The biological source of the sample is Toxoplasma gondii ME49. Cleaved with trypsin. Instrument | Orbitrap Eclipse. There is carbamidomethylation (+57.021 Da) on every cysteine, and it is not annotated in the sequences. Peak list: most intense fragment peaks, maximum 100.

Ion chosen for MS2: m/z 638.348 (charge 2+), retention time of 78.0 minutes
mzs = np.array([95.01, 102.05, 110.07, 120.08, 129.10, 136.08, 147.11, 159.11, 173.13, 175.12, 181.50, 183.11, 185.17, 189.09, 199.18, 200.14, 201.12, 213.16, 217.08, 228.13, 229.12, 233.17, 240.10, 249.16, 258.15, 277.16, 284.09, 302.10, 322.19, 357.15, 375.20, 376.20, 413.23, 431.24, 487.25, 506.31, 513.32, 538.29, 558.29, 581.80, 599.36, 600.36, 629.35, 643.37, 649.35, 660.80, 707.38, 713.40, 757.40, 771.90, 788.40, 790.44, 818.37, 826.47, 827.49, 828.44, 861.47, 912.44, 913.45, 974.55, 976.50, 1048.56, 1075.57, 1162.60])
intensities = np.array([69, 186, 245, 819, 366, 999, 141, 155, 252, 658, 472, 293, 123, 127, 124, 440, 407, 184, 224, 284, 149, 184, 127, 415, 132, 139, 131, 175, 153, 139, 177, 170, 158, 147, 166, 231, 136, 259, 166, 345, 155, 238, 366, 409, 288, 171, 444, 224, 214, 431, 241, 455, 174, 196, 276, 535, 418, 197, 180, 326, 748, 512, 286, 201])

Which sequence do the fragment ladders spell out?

The precursor has m/z 638.348 and charge 2+, which gives a neutral mass of 1274.681 Da.

y ladder from the C-terminus, baseline water + proton = 19.018:
y1 175.12: +156.10 = R
y? 506.31: +331.19 = an unresolved gap
y? 643.37: +137.06 = H
y? 790.44: +147.07 = F
y? 861.47: +71.03 = A
y? 976.50: +115.03 = D
y? 1075.57: +99.07 = V
y? 1162.60: +87.03 = S
The whole peptide (MH+) lies 113.09 above the last y ion, matching L/I

Partial sequence: LSVDAFH{331.19}R. Any L could be I.

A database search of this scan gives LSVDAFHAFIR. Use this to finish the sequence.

331.19 = AFI (calculated 331.190)
The peptide's calculated mass is 1274.677 Da.

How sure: near certain
Marked peaks:
ion	m/z
y1	175.12
y4	506.31
y5	643.37
y5^2	322.19
y6	790.44
y7	861.47
y7^2	431.24
y8	976.50
y9	1075.57
y9^2	538.29
y10	1162.60
y10^2	581.80
b2	201.12
b2-H2O	183.11
a2	173.13
parent-H2O^2	629.35
immonium H	110.07
immonium F	120.08